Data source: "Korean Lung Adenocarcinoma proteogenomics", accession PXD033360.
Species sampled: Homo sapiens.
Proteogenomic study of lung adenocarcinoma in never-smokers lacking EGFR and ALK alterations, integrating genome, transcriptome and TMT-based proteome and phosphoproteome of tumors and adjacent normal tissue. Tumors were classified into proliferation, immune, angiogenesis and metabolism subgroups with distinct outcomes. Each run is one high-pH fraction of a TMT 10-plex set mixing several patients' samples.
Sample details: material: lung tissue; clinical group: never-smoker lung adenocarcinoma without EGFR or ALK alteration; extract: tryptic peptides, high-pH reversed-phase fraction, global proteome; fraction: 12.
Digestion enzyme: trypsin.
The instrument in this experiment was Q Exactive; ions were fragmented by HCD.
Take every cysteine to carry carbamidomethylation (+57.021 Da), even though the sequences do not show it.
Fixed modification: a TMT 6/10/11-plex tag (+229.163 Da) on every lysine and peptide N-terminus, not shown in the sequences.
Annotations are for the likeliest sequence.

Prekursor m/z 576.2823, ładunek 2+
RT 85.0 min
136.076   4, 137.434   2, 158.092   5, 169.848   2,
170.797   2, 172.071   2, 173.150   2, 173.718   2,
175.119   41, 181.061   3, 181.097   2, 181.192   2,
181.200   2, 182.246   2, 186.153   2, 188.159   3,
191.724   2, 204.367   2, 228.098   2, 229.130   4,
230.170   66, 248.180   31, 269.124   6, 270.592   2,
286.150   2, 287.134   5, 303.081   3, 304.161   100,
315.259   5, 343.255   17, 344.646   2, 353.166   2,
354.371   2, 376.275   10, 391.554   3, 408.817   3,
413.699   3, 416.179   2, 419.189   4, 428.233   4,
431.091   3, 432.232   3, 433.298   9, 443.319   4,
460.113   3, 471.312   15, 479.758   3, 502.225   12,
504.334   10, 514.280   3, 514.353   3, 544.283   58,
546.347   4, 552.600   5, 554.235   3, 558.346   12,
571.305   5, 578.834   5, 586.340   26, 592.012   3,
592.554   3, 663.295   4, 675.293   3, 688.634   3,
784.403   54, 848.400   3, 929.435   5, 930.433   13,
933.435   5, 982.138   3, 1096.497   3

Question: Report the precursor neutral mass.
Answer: In daltons, 1150.550, from (m/z − 1.00728) × 2.

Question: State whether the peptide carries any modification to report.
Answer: Yes. Modification(s): oxidation on M4.

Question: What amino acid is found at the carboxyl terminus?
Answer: It is arginine (R).

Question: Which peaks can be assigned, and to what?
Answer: 158.092 y1-NH3, 175.119 y1, 230.170 cleaved tag, 286.150 y2-H2O, 287.134 y2-NH3, 304.161 y2, 315.259 a1, 343.255 b1, 419.189 y3, 443.319 a2, 471.312 b2, 502.225 y4-CH4SO, 544.283 precursor-CH4SO^2, 558.346 a3, 586.340 b3, 784.403 b5-CH4SO, 848.400 b5

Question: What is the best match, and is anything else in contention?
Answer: LQDM[Oxidation]DER
Match confidence: 0.99

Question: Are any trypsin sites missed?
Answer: No missed cleavages.

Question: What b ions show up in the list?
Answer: b1, b2, b3 and b5.

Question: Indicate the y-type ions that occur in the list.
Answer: y1, y2 and y3.

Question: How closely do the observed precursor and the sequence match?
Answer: m/z (calc) = 576.2818; error = +0.8 ppm.